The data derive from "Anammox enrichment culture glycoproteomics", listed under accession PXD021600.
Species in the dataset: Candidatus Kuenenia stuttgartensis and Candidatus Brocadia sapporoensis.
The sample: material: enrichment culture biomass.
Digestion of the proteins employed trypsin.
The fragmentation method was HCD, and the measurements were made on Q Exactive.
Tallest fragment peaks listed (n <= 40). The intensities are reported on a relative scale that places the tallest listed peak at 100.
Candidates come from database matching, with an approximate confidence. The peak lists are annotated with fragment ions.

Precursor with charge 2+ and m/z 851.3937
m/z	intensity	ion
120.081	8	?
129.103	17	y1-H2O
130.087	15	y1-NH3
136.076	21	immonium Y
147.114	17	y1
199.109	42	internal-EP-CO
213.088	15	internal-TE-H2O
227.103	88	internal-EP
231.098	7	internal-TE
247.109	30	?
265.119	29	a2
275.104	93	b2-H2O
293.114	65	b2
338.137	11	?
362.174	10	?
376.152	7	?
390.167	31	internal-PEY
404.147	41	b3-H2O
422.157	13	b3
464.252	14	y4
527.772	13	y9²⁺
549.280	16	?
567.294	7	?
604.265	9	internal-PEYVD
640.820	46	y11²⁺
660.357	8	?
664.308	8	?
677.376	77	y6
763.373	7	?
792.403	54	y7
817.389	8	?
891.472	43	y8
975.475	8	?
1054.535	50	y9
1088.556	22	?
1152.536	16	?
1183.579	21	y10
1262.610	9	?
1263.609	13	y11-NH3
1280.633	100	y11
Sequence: [+27.9949]-YTEPEYVDGRGPYK - high
Calculated mass: 1700.7682 Da
Precursor mass error: +2.7 ppm
Bonds covered: 9 of 13
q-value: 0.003
Protein match: Hydroxylamine oxidoreductase (hao, Q1PX48)
Protein positions: 70-83
Taxon: Kuenenia stuttgartiensis